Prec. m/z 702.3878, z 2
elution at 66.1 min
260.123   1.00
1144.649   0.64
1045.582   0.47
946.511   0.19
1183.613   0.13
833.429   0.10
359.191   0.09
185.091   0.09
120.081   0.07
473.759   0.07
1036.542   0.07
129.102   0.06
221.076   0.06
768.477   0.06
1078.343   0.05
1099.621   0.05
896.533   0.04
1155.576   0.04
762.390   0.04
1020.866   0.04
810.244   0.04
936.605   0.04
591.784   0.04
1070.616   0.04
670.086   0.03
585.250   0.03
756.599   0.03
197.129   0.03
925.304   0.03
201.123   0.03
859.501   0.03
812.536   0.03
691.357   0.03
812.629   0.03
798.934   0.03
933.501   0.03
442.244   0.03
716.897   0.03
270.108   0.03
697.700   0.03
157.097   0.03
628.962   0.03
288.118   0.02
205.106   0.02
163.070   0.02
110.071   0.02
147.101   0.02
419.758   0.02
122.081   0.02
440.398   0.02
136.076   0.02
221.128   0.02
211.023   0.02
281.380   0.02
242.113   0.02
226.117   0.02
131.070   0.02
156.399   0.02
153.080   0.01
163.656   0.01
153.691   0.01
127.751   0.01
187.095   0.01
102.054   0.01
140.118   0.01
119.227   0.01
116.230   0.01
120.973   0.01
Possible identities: {"TFQKWAALVVPSG": 0.99}
Elemental formula: C67H102N16O17; Calculated monoisotopic mass: 1402.7609 Da; Error: +0.1 ppm; Share of listed intensity explained: 65%; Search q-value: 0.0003; Observed mass: 1402.761 Da; Residues the ladder does not order: T1-W5, S12-G13
Labelled peaks: 120.08 immonium F | 157.10 int. PS-CO | 163.07 y2 | 185.09 int. PS | 197.13 int. VP | 221.13 a2 | 242.11 y3-H2O | 260.12 y3 | 359.19 y4 | 442.24 int. WAAL | 473.76 b8^2+ | 691.36 b5 | 762.39 b6 | 833.43 b7 | 946.51 b8 | 1045.58 b9 | 1144.65 b10

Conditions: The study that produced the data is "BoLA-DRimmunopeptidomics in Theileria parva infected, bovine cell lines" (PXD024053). This sample is of Bos taurus origin. The peptides were measured without protease digestion.